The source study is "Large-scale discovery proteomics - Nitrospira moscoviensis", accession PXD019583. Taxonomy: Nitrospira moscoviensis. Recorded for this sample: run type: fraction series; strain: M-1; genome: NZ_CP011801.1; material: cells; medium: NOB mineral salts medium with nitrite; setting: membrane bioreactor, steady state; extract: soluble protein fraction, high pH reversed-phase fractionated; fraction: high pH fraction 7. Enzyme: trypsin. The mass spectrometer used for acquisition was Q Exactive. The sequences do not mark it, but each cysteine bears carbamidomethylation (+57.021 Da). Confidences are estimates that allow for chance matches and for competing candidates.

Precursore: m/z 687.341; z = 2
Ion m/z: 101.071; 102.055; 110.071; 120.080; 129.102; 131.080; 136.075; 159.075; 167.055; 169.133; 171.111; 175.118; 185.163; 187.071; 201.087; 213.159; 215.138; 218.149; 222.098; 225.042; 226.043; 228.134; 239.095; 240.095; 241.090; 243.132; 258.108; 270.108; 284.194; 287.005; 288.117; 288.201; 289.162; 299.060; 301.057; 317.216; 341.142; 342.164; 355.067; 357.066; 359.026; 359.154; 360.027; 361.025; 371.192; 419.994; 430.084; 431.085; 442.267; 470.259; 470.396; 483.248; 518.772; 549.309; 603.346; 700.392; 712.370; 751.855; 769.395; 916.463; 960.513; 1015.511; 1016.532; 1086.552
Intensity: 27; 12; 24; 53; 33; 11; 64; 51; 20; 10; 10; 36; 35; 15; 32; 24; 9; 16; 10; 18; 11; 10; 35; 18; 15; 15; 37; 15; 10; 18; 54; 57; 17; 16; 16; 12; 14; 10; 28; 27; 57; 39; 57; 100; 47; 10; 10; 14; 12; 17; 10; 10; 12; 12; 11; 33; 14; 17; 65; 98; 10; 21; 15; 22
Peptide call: TGEAVFGYLFNR, probability 0.99
Backbone bonds with an ion: 9 of 11 | Taxon: Nitrospira moscoviensis
Ion assignments: y1 at 175.118, y2 at 289.162, y4 at 549.309, y5 at 712.370, y6 at 769.395, y7 at 916.463, b2 at 159.075, b3 at 288.117, b4 at 359.154, b3-18 at 270.108, b4-18 at 341.142, a2 at 131.080, int. GEA-18 at 240.095, int. GEA at 258.108, immonium E at 102.055, immonium F at 120.080, immonium Y at 136.075